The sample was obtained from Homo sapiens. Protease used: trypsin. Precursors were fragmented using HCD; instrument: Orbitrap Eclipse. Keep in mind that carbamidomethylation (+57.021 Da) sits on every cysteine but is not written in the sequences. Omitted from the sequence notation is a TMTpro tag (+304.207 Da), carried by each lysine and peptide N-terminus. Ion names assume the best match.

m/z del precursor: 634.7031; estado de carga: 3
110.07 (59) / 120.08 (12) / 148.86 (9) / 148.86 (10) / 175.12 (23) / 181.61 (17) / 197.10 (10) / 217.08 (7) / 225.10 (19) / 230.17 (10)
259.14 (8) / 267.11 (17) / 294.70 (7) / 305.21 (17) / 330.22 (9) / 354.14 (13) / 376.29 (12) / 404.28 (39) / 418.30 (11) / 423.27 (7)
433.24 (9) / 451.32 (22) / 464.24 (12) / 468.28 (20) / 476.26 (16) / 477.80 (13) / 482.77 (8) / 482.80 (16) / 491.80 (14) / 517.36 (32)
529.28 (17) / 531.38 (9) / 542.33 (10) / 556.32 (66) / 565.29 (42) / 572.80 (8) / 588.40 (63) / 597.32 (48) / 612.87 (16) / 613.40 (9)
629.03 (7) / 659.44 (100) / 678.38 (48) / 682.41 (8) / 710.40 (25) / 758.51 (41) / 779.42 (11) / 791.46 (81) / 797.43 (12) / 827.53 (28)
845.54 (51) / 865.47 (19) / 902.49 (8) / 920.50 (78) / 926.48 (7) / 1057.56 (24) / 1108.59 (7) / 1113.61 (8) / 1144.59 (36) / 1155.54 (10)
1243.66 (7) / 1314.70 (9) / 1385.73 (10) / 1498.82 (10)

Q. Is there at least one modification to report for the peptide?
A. No reportable modification.

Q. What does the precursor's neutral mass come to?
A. The neutral mass is 1901.087 Da, from (m/z − 1.00728) × 3.

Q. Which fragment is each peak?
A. Imm-H 110.07 | y1 175.12 | internal-SH-CO 197.10 | internal-SH 225.10 | y2-NH3 259.14 | internal-HE 267.11 | tag ion 305.21 | internal-SHE 354.14 | a1 376.29 | b1 404.28 | y4 464.24 | b7-H2O^2+ 482.80 | b7^2+ 491.80 | b2 517.36 | y9^2+ 529.28 | b8^2+ 556.32 | y5 565.29 | y10^2+ 572.80 | b3 588.40 | b9^2+ 612.87 | precursor-NH3^3+ 629.03 | b4 659.44 | y6 678.38 | b5 758.51 | y7 791.46 | b6-H2O 827.53 | b6 845.54 | y8-H2O 902.49 | y8 920.50 | y9 1057.56 | y10 1144.59 | y11 1243.66 | y12 1314.70 | y13 1385.73 | y14 1498.82

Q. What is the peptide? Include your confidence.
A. VIAAVSHELITSTTR [very strong, 99%]